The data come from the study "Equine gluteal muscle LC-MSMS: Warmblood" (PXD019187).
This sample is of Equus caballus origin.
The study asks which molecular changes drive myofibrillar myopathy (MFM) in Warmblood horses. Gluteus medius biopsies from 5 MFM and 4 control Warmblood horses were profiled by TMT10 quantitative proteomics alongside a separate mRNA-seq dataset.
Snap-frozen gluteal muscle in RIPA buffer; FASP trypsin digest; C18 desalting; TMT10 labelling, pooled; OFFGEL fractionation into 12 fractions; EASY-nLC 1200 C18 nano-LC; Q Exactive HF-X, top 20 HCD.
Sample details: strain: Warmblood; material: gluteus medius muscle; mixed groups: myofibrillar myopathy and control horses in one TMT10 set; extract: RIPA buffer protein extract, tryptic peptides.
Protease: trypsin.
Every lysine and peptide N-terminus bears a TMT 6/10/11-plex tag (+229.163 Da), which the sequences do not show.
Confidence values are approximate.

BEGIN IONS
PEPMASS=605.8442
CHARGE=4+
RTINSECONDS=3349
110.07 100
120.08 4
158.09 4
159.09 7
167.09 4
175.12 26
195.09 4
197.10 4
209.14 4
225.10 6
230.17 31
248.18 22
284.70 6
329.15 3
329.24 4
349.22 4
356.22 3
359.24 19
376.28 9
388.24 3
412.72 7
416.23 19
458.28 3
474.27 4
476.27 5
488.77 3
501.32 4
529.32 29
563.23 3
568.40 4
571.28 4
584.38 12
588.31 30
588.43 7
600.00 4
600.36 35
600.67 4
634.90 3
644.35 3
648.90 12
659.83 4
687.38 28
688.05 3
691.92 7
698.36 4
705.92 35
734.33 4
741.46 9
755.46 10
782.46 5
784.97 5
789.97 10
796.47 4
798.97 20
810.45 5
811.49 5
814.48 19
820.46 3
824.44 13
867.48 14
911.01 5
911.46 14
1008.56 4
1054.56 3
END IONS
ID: GEIAPLKENVSHVNDLAR
Match probability: 99%
Formula: C100[13C]8H180N28[15N]2O32; Calculated monoisotopic mass: 2419.3589 Da; Explained intensity: 72%; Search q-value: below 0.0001; Protein match: Dystrophin (DMD, A0A9L0RJK9); Protein positions: 3118-3135; Taxon: Equus caballus; Measured neutral mass: 2419.348 Da; Order taken from the database: G1-E2, P5-K7, L16-A17
Fragment ions: 110.07 (imm. H), 158.09 (y1-17), 175.12 (y1), 197.10 (internal SH-28), 225.10 (internal SH), 230.17 (whole tag), 329.15 (internal VND), 359.24 (y3), 388.24 (a2), 412.72 (y7^2+), 416.23 (b2), 474.27 (y4), 501.32 (a3), 529.32 (b3), 568.40 (internal PLK), 571.28 (y5-17), 584.38 (b7^2+), 588.31 (y5), 600.36 (b4), 648.90 (b8^2+), 687.38 (y6), 688.05 (b15^3+), 705.92 (b9^2+), 755.46 (b10^2+), 789.97 (b11-18^2+), 798.97 (b11^2+), 811.49 (internal PLKEN), 824.44 (y7), 911.01 (y14^2+), 911.46 (y8)